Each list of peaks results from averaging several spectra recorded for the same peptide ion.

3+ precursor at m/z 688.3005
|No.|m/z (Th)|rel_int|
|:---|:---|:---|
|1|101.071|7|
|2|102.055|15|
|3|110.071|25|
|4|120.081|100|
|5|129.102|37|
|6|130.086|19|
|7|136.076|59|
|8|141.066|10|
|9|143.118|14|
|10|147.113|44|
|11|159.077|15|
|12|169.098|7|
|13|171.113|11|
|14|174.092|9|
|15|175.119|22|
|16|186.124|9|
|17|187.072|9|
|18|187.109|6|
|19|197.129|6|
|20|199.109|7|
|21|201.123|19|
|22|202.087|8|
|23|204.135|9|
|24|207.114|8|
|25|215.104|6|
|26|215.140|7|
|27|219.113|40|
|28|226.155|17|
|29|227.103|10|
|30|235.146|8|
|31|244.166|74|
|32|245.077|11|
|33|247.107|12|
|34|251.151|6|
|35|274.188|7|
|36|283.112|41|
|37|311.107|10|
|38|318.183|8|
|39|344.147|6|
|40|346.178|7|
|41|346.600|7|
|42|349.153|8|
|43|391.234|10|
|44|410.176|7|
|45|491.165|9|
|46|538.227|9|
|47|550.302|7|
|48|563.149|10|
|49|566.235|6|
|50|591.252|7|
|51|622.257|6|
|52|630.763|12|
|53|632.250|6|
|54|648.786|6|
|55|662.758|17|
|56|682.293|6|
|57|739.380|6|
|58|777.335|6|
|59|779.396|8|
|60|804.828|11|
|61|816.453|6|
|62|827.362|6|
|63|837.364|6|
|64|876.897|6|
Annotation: [(147.11, "y1 +K"), (244.17, "y2 +P"), (391.23, "y3 +F"), (739.38, "y6 +YAN"), (827.36, "y14^2"), (876.90, "y15^2 +V"), (311.11, "b2 +M(+15.99)Y"), (410.18, "b3 +V"), (563.15, "b4 +D(+37.96)"), (129.10, "y1-18"), (130.09, "y1-17"), (226.16, "y2-18"), (247.11, "b2-64"), (346.18, "b3-64"), (283.11, "a2"), (682.29, "precursor-18^3"), (143.12, "internal GL-28"), (171.11, "internal GL"), (349.15, "internal YAN"), (102.06, "imm E"), (120.08, "imm F"), (136.08, "imm Y")]
Assignment: M(+15.99)YVDEIFSGLDYANFPK and a potassium ion in place of a proton (+37.956 Da), position not fixed by the fragments (prob. 90%)
Organism: Escherichia coli

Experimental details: Source species: Escherichia coli. Precursors were fragmented using HCD.